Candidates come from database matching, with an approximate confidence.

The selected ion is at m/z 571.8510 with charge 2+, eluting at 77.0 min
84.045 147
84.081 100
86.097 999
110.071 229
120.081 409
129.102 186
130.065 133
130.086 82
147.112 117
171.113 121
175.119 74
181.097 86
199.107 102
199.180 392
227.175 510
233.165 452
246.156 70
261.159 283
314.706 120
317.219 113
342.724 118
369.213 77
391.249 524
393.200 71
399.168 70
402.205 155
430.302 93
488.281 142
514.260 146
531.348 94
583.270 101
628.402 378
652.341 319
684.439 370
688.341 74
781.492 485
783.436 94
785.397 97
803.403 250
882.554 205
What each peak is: {"y1 +R": 175.12, "y6": 684.44, "y6²⁺": 342.72, "y7 +P": 781.49, "y7²⁺": 391.25, "b2 +FL": 261.16, "a2": 233.17, "int TP-CO": 171.11, "int TP-H2O": 181.10, "int TP": 199.11, "int LL-CO": 199.18, "int LL": 227.18, "Imm-L/I": 86.10, "Imm-F": 120.08}
Sequence: FLTPPLLSVR
Conf.: moderate
Neutral mass: 1141.687 Da

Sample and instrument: Sample source (organism): Homo sapiens. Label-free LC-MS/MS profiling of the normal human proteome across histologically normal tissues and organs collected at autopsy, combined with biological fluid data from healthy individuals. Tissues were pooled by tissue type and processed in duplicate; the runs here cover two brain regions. Experimental condition: material: frontal cortex; clinical group: normal. The sample was digested using trypsin. These are HCD spectra acquired on Q Exactive HF.